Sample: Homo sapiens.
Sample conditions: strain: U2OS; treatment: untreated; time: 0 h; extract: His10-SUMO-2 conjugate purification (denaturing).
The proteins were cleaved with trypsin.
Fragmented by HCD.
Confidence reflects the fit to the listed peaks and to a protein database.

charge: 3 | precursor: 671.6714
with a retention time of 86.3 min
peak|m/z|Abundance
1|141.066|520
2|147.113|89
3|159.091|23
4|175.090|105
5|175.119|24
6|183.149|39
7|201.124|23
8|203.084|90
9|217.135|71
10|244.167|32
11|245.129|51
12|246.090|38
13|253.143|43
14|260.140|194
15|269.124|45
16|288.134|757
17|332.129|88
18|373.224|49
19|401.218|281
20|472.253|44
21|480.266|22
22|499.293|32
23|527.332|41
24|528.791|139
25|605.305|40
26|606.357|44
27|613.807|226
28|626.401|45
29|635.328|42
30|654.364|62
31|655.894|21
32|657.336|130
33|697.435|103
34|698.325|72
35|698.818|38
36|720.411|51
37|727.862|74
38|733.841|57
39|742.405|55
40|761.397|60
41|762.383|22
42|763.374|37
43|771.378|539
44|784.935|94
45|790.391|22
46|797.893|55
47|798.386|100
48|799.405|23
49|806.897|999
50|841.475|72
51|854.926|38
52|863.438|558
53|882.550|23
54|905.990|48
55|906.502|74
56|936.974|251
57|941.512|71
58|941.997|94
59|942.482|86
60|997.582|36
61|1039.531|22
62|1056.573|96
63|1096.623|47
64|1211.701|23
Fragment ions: 147.113: y1; 605.305: y5; 761.397: y7; 613.807: y11++; 727.862: y13++; 771.378: y14++; 806.897: y15++; 863.438: y16++; 936.974: y17++; 141.066: b1; 288.134: b2; 401.218: b3; 472.253: b4; 201.124: y2-NH3; 797.893: y15-H2O++; 798.386: y15-NH3++; 854.926: y16-NH3++; 654.364: b6-H2O; 260.140: a2; 373.224: a3
Interpretation: [Carbamyl]-PFLASLDGHRDGVNC[Carbamidomethyl]LAK - very strong, 99%
Modified residues: carbamylation on the N-terminus and carbamidomethylation on C15
Formula: C86H137N27O27S
Theoretical neutral mass: 2011.9898 Da
Precursor error: +1.3 ppm
Share of listed intensity explained: 67%
Backbone bonds with an ion: 9 of 17
From protein: DDB1- and CUL4-associated factor 13 (DCAF13, Q9NV06)
Observed mass: 2011.992 Da